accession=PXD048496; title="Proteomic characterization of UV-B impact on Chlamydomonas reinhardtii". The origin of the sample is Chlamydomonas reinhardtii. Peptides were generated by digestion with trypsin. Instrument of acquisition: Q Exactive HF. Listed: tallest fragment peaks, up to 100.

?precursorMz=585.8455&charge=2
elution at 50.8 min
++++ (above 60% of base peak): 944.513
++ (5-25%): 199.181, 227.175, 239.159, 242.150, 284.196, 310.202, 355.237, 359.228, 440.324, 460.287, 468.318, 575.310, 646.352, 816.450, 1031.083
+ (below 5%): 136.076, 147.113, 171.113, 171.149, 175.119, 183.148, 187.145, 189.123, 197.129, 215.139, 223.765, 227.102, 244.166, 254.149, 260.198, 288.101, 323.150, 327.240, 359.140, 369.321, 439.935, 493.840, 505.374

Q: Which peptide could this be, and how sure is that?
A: LLGAGLADLTAR
Match confidence: almost certain, 99%

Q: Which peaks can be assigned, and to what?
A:
m/z 171.11: int(LG)
m/z 175.12: y1
m/z 187.15: int(LT-CO)
m/z 197.13: int(LT-H2O)
m/z 199.18: a2
m/z 215.14: int(LT)
m/z 227.18: b2
m/z 242.15: int(LGA)
m/z 284.20: b3
m/z 327.24: a4
m/z 355.24: b4
m/z 460.29: y4
m/z 575.31: y5
m/z 646.35: y6
m/z 816.45: y8
m/z 944.51: y10

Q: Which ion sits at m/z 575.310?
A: The ion at m/z 575.310 is y5, corresponding to the last 5 residues (DLTAR), charge 1+.

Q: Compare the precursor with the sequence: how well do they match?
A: m/z (calc) = 585.8457; error = -0.3 ppm.

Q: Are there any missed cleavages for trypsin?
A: No missed cleavages.